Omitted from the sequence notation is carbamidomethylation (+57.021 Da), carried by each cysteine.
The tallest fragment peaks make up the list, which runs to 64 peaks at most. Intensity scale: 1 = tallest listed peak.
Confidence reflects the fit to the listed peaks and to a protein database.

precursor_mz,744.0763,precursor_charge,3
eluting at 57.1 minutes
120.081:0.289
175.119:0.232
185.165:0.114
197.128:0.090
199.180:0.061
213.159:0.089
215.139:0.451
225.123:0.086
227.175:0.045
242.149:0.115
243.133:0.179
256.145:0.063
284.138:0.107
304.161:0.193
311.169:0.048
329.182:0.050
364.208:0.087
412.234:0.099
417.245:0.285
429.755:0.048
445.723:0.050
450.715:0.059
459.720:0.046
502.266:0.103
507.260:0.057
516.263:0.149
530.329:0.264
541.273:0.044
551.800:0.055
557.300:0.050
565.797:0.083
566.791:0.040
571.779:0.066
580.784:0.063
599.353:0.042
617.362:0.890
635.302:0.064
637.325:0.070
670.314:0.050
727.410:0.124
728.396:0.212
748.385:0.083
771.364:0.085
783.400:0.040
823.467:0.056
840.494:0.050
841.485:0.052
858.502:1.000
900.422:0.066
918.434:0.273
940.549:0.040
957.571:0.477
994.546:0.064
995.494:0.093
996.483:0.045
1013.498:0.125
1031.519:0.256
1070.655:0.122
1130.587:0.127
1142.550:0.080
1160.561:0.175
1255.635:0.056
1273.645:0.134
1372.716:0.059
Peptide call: ELPWKEETFLVLQSLLER (near certain)
PTMs: none
Share of listed intensity explained: 79%
Protein's organism: Homo sapiens
Order not fixed by the main ion series: E1-L2, P3-E6, E7-T8, L12-Q13
Ions assigned: 858.502 [y7], 617.362 [y5], 957.571 [y8], 215.139 [a2], 120.081 [imm(F)], 417.245 [y3], 530.329 [y4], 175.119 [y1], 728.396 [y6-17], 304.161 [y2], 243.133 [b2], 1160.561 [b9], 1273.645 [b10], 1013.498 [b8], 727.410 [y6-18], 1070.655 [y9], 242.149 [internal-LQ], 185.165 [internal-LV-28], 284.138 [internal-PW], 412.234 [internal-PWK], 213.159 [internal-LV], 364.208 [y6-18^2], 225.123 [b2-18], 771.364 [internal-PWKEET], 1142.550 [b9-18], 637.325 [b10^2], 571.779 [b9-18^2], 994.546 [y16^2], 580.784 [b9^2], 256.145 [internal-PW-28], 199.180 [internal-LL-28], 1372.716 [b11], 1255.635 [b10-18], 841.485 [y7-17], 670.314 [internal-PWKEE], 329.182 [internal-LQS], 840.494 [y7-18], 311.169 [internal-LQS-18], 429.755 [y7^2], 227.175 [internal-LL], 541.273 [internal-PWKE], 599.353 [y5-18], 940.549 [y8-17], 783.400 [b6]

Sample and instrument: The sample is from Homo sapiens. How were the ions fragmented? By HCD.